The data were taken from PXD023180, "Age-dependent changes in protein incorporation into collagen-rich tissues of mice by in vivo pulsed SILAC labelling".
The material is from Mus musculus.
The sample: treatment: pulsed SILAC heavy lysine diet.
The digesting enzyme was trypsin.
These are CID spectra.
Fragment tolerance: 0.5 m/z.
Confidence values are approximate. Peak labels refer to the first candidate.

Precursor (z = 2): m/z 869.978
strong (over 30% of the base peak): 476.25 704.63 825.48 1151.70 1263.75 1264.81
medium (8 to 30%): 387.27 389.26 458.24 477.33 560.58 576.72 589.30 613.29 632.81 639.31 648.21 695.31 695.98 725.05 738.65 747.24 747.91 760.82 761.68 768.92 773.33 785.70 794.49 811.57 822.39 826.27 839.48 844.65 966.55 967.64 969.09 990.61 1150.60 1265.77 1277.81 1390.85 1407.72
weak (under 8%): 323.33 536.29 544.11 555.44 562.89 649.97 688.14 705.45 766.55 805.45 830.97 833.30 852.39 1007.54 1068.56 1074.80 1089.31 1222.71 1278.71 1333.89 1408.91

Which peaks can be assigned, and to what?
387.27  b4-NH3
389.26  y4
458.24  y5-H2O
476.25  y5
477.33  y5 iso1
589.30  y6
704.63  b14++
773.33  y8
825.48  b16++
966.55  b9
1150.60  b11
1151.70  y11
1222.71  y12
1263.75  b12
1264.81  b12 iso1
1390.85  b14-NH3
1407.72  b14
1408.91  b14 iso1

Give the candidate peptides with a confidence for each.
FGAQLAHIQALISGIEA (secure)

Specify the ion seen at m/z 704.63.
m/z 704.63 is due to b14++, that is, the first 14 residues (FGAQLAHIQALISG), charge 2+.

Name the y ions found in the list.
y4, y5, y6, y8, y11 and y12.